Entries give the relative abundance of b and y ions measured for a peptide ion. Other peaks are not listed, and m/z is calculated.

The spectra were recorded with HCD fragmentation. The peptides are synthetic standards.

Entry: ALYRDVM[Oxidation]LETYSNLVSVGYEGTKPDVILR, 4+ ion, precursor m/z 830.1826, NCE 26
[175.119,40] <y_1>
[185.128,50] <b_2>
[288.203,20] <y_2>
[401.287,20] <y_3>
[433.215,170] <b_7(2+)>
[489.758,80] <b_8(2+)>
[499.803,30] <y_9(2+)>
[500.355,60] <y_4>
[504.293,20] <b_4>
[554.279,110] <b_9(2+)>
[564.325,40] <y_10(2+)>
[604.803,150] <b_10(2+)>
[619.320,30] <b_5>
[645.856,60] <y_11(2+)>
[674.367,280] <y_12(2+)>
[686.334,30] <b_11(2+)>
[712.435,180] <y_6>
[718.388,110] <b_6>
[723.901,180] <y_13(2+)>
[729.850,50] <b_12(2+)>
[767.417,809] <y_14(2+)>
[786.872,40] <b_13(2+)>
[816.951,999] <y_15(2+)>
[840.530,20] <y_7>
[843.414,310] <b_14(2+)>
[865.424,260] <b_7>
[867.447,30] <y_23(3+)>
[869.432,10] <b_23(3+)>
[873.493,210] <y_16(2+)>
[930.515,240] <y_17(2+)>
[936.464,30] <b_16(2+)>
[941.578,10] <y_8>
[974.031,380] <y_18(2+)>
[978.508,180] <b_8>
[998.599,80] <y_9>
[1045.201,30] <y_27(3+)>
[1055.563,160] <y_19(2+)>
[1106.086,170] <y_20(2+)>
[1107.550,220] <b_9>
[1127.642,60] <y_10>
[1170.608,30] <y_21(2+)>
[1208.598,130] <b_10>
[1227.150,20] <y_22(2+)>
[1347.727,80] <y_12>
[1371.661,40] <b_11>
[1446.795,20] <y_13>
[1458.693,20] <b_12>
[1533.827,40] <y_14>

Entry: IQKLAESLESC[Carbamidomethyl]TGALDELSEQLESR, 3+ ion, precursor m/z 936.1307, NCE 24
[175.119,80] <y_1>
[242.150,140] <b_2>
[262.151,350] <y_2>
[370.245,50] <b_3>
[391.194,320] <y_3>
[442.266,50] <b_8(2+)>
[481.251,30] <y_8(2+)>
[483.329,60] <b_4>
[504.278,260] <y_4>
[506.787,40] <b_9(2+)>
[545.772,10] <y_9(2+)>
[550.303,20] <b_10(2+)>
[554.366,90] <b_5>
[630.319,20] <b_11(2+)>
[632.336,280] <y_5>
[659.828,70] <y_11(2+)>
[680.842,50] <b_12(2+)>
[683.409,140] <b_6>
[695.346,30] <y_12(2+)>
[709.353,50] <b_13(2+)>
[723.857,30] <y_13(2+)>
[744.872,190] <b_14(2+)>
[761.379,340] <y_6>
[770.441,70] <b_7>
[774.381,40] <y_14(2+)>
[801.414,110] <b_15(2+)>
[848.411,999] <y_7>
[854.396,40] <y_15(2+)>
[858.927,190] <b_16(2+)>
[883.525,100] <b_8>
[897.912,70] <y_16(2+)>
[923.449,170] <b_17(2+)>
[961.495,360] <y_8>
[979.991,90] <b_18(2+)>
[1012.567,150] <b_9>
[1023.507,30] <b_19(2+)>
[1062.492,20] <y_19(2+)>
[1088.028,20] <b_20(2+)>
[1090.537,230] <y_9>
[1099.599,60] <b_10>
[1127.013,10] <y_20(2+)>
[1152.057,30] <b_21(2+)>
[1205.564,569] <y_10>
[1208.599,30] <b_22(2+)>
[1259.630,40] <b_11>
[1273.120,20] <b_23(2+)>
[1283.121,40] <y_23(2+)>
[1318.649,220] <y_11>
[1360.678,60] <b_12>
[1389.686,60] <y_12>
[1417.699,20] <b_13>
[1446.707,120] <y_13>
[1488.736,60] <b_14>
[1547.755,40] <y_14>
[1601.820,30] <b_15>

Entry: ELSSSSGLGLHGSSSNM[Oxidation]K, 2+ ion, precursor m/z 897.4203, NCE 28
[147.113,70] <y_1>
[243.134,240] <b_2>
[294.148,200] <y_2>
[330.166,160] <b_3>
[408.191,70] <y_3>
[495.223,160] <y_4>
[582.255,240] <y_5>
[602.293,80] <y_12(2+)>
[645.809,150] <y_13(2+)>
[648.284,90] <b_7>
[669.287,200] <y_6>
[689.325,220] <y_14(2+)>
[726.309,869] <y_7>
[732.841,490] <y_15(2+)>
[761.368,90] <b_8>
[776.357,929] <y_16(2+)>
[818.389,170] <b_9>
[824.368,50] <b_17(2+)>
[832.899,150] <y_17(2+)>
[863.368,999] <y_8>
[931.473,150] <b_10>
[976.452,170] <y_9>
[1033.473,839] <y_10>
[1068.532,420] <b_11>
[1125.553,60] <b_12>
[1146.557,90] <y_11>
[1203.579,320] <y_12>
[1212.585,60] <b_13>
[1290.611,270] <y_13>
[1377.643,160] <y_14>
[1464.675,70] <y_15>
[1500.693,60] <b_16>
[1551.707,80] <y_16>

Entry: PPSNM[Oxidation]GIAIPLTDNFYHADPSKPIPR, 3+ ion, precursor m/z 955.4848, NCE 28
[175.119,91] <y_1>
[272.172,76] <y_2>
[396.188,45] <b_4>
[482.309,136] <y_4>
[490.780,30] <y_9(2+)>
[559.309,242] <y_10(2+)>
[640.841,136] <y_11(2+)>
[713.329,76] <b_7>
[714.375,61] <y_12(2+)>
[771.397,166] <y_13(2+)>
[784.366,106] <b_8>
[794.488,999] <y_7>
[879.434,106] <y_15(2+)>
[897.450,409] <b_9>
[909.515,197] <y_8>
[942.951,91] <b_17(2+)>
[978.470,91] <b_18(2+)>
[980.552,227] <y_9>
[984.502,348] <y_17(2+)>
[1035.983,394] <b_19(2+)>
[1041.044,106] <y_18(2+)>
[1076.563,106] <y_19(2+)>
[1117.611,182] <y_10>
[1161.616,61] <y_21(2+)>
[1280.675,106] <y_11>
[1323.661,106] <b_13>
[1427.743,30] <y_12>

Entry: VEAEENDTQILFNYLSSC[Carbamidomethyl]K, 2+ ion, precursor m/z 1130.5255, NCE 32
[147.113,80] <y_1>
[229.118,649] <b_2>
[300.155,420] <b_3>
[307.143,330] <y_2>
[394.175,400] <y_3>
[429.198,190] <b_4>
[481.208,999] <y_4>
[558.241,120] <b_5>
[594.292,490] <y_5>
[672.284,40] <b_6>
[757.355,410] <y_6>
[787.310,130] <b_7>
[871.398,599] <y_7>
[888.358,80] <b_8>
[1016.417,80] <b_9>
[1018.466,719] <y_8>
[1129.501,80] <b_10>
[1131.550,889] <y_9>
[1242.585,10] <b_11>
[1244.634,350] <y_10>
[1372.693,160] <y_11>
[1473.741,140] <y_12>
[1588.768,90] <y_13>
[1702.811,90] <y_14>
[1831.853,40] <y_15>

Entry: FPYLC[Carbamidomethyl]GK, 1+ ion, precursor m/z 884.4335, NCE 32
[245.128,180] <b_2>
[364.165,999] <y_3>
[408.192,330] <b_3>
[477.249,649] <y_4>
[521.276,320] <b_4>
[640.312,370] <y_5>
[681.307,440] <b_5>
[737.365,430] <y_6>
[738.328,150] <b_6>

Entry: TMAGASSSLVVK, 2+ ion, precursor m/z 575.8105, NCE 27
[147.113,40] <y_1>
[233.095,390] <b_2>
[246.181,40] <y_2>
[304.133,100] <b_3>
[345.250,30] <y_3>
[361.154,10] <b_4>
[432.191,10] <b_5>
[459.766,40] <y_10(2+)>
[525.287,40] <y_11(2+)>
[632.398,60] <y_6>
[719.430,210] <y_7>
[790.467,100] <y_8>
[847.488,400] <y_9>
[918.525,999] <y_10>

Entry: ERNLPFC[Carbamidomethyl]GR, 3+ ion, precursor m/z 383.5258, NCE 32
[175.119,360] <y_1>
[196.589,10] <y_3(2+)>
[232.140,210] <y_2>
[257.143,20] <b_4(2+)>
[286.151,250] <b_2>
[305.669,40] <b_5(2+)>
[318.650,130] <y_5(2+)>
[392.171,889] <y_3>
[400.194,999] <b_3>
[513.278,899] <b_4>
[539.240,799] <y_4>
[636.292,490] <y_5>
[757.399,30] <b_6>